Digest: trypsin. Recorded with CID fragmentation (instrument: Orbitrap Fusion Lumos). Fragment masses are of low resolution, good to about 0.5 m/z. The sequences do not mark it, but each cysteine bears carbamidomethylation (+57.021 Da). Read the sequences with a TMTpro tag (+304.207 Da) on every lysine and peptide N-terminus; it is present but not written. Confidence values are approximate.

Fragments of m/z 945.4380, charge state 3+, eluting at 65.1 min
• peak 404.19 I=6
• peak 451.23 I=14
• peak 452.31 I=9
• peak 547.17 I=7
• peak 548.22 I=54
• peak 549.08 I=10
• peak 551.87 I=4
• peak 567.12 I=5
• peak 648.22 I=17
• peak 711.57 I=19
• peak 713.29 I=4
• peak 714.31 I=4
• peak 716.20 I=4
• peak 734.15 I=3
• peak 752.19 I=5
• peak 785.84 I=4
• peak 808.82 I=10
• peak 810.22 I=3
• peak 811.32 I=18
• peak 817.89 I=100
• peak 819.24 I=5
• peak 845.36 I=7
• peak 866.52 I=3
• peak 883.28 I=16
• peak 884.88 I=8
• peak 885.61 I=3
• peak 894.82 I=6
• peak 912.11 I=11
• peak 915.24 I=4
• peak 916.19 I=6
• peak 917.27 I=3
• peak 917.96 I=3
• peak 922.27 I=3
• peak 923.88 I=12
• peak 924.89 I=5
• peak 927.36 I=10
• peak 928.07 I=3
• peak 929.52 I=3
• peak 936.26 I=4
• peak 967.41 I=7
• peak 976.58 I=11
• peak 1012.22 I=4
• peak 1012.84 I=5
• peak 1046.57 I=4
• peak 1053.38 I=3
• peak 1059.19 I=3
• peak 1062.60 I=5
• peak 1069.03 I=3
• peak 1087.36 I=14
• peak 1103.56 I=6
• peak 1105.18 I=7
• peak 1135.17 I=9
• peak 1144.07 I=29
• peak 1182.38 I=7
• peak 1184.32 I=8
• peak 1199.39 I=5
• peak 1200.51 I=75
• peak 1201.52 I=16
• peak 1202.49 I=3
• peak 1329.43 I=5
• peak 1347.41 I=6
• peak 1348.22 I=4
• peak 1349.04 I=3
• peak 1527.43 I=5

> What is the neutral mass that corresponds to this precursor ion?
2833.292 Da, where the mass equals 3 times (m/z − 1.00728).

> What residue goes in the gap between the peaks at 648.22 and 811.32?
Here the gap is 163.10, a match for tyrosine (Y) with its residue mass of 163.06.

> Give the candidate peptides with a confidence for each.
* VEDYEPYPDDGM[Oxidation]GYGDYPK: secure, 99%

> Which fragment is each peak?
mz,ion
451.23,y1
548.22,y2
883.28,y5
1046.57,y6
1103.56,y7
817.89,y12²⁺
404.19,b1
648.22,b3
811.32,b4
1200.51,b7
894.82,b13²⁺
976.58,b14²⁺
1062.60,b16²⁺
1144.07,b17²⁺
808.82,y12-H2O²⁺
922.27,b5-H2O
967.41,b14-H2O²⁺
1053.38,b16-H2O²⁺
1135.17,b17-H2O²⁺
549.08,y2+i
1201.52,b7+i

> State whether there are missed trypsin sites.
Missed cleavages: none.

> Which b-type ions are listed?
b1, b3, b4, b7, b13, b14, b16 and b17.